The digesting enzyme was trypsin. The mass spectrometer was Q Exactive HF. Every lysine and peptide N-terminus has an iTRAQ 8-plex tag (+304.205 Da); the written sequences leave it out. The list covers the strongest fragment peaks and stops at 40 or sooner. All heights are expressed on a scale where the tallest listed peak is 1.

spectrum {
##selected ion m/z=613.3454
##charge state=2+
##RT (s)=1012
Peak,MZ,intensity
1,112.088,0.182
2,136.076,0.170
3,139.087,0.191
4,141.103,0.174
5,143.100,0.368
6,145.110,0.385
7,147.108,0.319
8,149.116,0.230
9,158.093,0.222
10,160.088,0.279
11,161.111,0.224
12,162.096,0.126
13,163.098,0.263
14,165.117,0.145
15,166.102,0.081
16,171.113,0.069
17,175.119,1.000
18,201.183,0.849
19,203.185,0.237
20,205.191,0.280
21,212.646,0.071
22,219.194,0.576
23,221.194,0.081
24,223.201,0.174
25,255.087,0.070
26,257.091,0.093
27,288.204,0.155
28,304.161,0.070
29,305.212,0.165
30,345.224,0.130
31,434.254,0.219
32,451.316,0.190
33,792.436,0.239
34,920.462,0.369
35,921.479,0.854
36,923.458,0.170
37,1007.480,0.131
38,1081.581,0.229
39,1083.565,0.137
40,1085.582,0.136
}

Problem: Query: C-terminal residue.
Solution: Arginine, R.

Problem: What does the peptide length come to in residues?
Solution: A total of 8 residues.

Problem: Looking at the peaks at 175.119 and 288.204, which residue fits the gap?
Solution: For a gap of 113.085, the match is leucine or isoleucine (L/I), with residue mass 113.084.

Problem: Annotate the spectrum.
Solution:
175.119  y1
792.436  y7
158.093  y1-NH3
434.254  b1
112.088  immonium R-NH3
136.076  immonium Y
305.212  whole tag
288.204  y2
345.224  y3

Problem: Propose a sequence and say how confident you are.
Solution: EAYNVGIR
Match probability: 98%
Could also be: none close

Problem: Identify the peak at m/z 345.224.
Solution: m/z 345.224 corresponds to y3, i.e. the last 3 residues (GIR), charge 1+.

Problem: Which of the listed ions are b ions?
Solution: b1.

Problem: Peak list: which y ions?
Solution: y1, y2, y3 and y7.

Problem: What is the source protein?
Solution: Betaine-homocysteine methyltransferase (A0A3Q1EEV1), residues 282 to 289 (shared; other genes: 1).